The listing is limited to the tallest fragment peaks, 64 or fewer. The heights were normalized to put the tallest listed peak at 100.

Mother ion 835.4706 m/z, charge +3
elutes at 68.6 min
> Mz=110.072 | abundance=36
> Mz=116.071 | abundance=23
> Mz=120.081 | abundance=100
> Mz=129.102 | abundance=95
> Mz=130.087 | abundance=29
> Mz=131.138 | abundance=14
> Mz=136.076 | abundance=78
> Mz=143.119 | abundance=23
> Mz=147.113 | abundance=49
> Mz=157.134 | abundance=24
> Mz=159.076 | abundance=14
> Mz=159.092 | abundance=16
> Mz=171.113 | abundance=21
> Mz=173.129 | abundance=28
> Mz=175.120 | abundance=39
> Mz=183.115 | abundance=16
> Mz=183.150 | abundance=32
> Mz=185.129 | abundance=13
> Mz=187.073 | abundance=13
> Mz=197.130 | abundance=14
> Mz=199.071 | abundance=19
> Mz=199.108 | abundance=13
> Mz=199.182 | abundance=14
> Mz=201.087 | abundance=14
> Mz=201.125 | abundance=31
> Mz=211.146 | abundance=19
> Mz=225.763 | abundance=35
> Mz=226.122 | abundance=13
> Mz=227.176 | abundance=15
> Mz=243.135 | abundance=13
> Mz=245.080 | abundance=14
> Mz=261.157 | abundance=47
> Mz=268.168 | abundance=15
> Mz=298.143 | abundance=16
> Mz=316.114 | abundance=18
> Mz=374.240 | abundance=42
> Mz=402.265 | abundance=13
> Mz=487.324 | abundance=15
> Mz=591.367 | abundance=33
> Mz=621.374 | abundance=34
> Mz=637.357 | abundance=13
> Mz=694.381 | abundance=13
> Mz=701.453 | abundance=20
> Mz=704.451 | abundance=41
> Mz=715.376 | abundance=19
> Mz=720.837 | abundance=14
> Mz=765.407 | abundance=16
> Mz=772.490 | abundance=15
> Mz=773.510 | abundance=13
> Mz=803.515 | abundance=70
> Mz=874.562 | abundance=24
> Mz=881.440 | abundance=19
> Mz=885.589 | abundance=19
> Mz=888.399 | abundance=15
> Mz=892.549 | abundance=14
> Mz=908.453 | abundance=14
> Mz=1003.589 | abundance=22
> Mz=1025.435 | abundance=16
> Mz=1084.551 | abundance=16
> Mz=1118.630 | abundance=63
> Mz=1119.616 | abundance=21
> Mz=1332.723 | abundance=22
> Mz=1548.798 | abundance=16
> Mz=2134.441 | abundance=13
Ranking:
- [-17.0265]-QRPLLIVAEDVDSEALATLILNK (99%)
Modified residues: cyclisation to pyroglutamate on the N-terminus
Theoretical neutral mass: 2503.3898 Da
Bonds covered: 15 of 22
Measured neutral mass: 2503.390 Da
Stretches of unproven order: Q1-L5, V11-D12, S13-E14, T18-L19
Interpreted peaks:
ion	m/z
y1-H2O	129.10
y1-NH3	130.09
y1	147.11
y2	261.16
int AED	316.11
y3	374.24
b7^2+	402.27
y4	487.32
b5	591.37
y6	701.45
b6	704.45
y7	772.49
b7	803.52
b8	874.56
y8	885.59
b9	1003.59
b10	1118.63
b12	1332.72
b14	1548.80

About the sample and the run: The protease here was trypsin. Fragmentation by HCD.